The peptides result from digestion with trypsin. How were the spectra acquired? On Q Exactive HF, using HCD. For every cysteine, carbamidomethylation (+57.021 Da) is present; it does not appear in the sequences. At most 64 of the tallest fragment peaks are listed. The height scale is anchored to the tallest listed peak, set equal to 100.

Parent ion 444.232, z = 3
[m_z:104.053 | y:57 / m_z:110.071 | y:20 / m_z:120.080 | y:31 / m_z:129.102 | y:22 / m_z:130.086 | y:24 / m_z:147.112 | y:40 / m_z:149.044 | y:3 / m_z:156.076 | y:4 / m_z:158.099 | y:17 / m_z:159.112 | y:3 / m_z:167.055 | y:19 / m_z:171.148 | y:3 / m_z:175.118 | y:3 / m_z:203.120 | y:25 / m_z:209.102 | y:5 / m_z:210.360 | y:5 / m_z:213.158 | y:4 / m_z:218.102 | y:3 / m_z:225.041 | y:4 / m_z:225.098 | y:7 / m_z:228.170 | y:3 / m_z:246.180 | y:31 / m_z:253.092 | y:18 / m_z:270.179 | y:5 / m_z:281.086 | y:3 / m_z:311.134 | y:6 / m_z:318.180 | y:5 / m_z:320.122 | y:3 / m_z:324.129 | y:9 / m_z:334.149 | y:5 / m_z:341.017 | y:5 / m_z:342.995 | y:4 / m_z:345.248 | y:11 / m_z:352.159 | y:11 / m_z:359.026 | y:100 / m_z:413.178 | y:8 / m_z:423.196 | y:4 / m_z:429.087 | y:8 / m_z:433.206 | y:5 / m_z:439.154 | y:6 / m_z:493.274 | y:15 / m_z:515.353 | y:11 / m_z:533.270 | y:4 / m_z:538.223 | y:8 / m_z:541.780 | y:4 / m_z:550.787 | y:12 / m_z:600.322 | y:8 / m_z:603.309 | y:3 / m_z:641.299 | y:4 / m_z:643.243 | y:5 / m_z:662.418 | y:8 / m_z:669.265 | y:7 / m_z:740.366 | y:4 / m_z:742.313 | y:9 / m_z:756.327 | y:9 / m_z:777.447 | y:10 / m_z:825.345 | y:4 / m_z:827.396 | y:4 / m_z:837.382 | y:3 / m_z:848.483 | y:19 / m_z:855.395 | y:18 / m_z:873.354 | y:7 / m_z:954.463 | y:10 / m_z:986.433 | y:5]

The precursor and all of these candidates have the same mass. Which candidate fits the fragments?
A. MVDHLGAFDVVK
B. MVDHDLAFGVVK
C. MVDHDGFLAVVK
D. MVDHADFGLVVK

Option D: MVDHADFGLVVK. Number of matched b and y ions: 8 for A, 8 for B, 8 for C and 13 for D.

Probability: 99%
Peak labels: 104.053: M immonium, 110.071: H immonium, 120.080: F immonium, 129.102: y(1)-H2O, 130.086: y(1)-NH3, 147.112: y(1), 203.120: a(2), 209.102: int. HA, 213.158: int. LV, 225.098: int. DH-CO, 228.170: y(2)-H2O, 246.180: y(2), 253.092: int. DH, 270.179: int. GLV, 318.180: int. FGL, 320.122: int. DFG, 324.129: int. DHA, 345.248: y(3), 352.159: int. VDH, 423.196: int. VDHA, 433.206: int. DFGL, 439.154: int. DHAD, 493.274: y(9)²⁺, 515.353: y(5), 541.780: y(10)-H2O²⁺, 550.787: y(10)²⁺, 600.322: y(11)²⁺, 662.418: y(6), 669.265: b(6), 777.447: y(7), 848.483: y(8), 873.354: b(8), 986.433: b(9)